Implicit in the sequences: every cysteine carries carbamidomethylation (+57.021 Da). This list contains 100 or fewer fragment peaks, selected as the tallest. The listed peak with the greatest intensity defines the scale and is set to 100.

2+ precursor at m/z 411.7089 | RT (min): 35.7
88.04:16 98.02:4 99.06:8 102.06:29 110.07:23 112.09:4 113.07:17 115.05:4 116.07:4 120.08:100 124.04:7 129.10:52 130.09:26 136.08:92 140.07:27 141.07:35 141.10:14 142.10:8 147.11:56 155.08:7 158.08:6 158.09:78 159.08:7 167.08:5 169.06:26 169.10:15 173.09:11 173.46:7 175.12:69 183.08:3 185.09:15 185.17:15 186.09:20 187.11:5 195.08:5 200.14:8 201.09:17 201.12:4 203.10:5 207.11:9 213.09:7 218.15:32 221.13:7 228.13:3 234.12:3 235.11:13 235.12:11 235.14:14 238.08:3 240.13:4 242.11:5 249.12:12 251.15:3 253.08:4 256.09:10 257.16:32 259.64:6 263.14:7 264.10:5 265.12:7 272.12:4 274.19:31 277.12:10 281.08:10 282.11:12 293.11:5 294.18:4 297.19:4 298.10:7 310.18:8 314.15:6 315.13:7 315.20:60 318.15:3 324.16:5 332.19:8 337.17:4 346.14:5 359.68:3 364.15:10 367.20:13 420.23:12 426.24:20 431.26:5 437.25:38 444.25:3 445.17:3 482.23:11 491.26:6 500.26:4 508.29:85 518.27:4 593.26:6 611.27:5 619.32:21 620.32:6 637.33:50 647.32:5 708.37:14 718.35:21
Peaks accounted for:
102.06  imm E
112.09  imm R-17
136.08  imm Y
158.09  a2
169.06  b2-17
175.12  y1
186.09  b2
257.16  y2-17
272.12  int. AEA
274.19  y2
298.10  b3-17
315.13  b3
346.14  int. EAY-18
364.15  int. EAY
420.23  y3-17
437.25  y3
491.26  y4-17
508.29  y4
619.32  y5-18
637.33  y5
708.37  y6
Match: NAEAYVR (0.99)
Modifications: none | Calculated monoisotopic mass: 821.4032 Da | Precursor mass error: +0.1 ppm | Protein: DNA polymerase III PolC-type (polC, D5RFY0) | Taxon: Fusobacterium nucleatum | Precursor neutral mass: 821.403 Da

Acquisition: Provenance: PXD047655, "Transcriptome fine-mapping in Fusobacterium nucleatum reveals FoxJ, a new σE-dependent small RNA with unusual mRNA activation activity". Sample: Fusobacterium nucleatum subsp. nucleatum ATCC 23726. Sample conditions: strain: ATCC 23726; material: cells; genome: NZ_CP028109.1. Digestion of the proteins employed trypsin. Peptides were fragmented with HCD and the spectra were recorded on Orbitrap Fusion.